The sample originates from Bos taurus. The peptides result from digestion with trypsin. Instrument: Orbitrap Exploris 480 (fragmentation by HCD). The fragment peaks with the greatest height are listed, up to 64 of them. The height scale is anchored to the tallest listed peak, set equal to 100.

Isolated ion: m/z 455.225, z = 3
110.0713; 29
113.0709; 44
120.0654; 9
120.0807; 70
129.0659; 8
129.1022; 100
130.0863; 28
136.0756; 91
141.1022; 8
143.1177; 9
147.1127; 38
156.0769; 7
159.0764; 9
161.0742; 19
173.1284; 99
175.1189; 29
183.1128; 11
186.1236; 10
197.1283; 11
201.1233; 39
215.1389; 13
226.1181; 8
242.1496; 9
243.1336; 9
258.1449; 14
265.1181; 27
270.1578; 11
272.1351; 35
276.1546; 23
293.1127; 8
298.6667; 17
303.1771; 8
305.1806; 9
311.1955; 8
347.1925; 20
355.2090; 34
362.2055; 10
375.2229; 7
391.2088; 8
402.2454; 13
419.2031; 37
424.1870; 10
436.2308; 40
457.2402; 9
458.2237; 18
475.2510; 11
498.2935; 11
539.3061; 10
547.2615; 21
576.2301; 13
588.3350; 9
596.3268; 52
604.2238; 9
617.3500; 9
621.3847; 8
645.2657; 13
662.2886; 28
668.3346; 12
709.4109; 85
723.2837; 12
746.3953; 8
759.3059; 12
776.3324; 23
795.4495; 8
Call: RDFQDNLQAEK
Posterior probability: 0.99
Runners-up: none found
Chemical formula: C57H90N18O21
Matched intensity: 36%
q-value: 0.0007
From protein: Rod cGMP-specific 3',5'-cyclic phosphodiesterase subunit alpha (PDE6A, P11541)
Residues: 66-76
Precursor neutral mass: 1362.653 Da
Ion assignments:
- 129.10: y1-H2O
- 120.08: immonium F
- 147.11: y1
- 419.20: b3
- 272.14: b2
- 662.29: b5
- 130.09: y1-NH3
- 276.15: y2
- 776.33: b6
- 547.26: b4
- 347.19: y3
- 458.22: y4-NH3
- 258.14: y2-H2O
- 645.27: b5-NH3
- 759.31: b6-NH3
- 475.25: y4
- 588.34: y5
- 457.24: y4-H2O
- 391.21: a3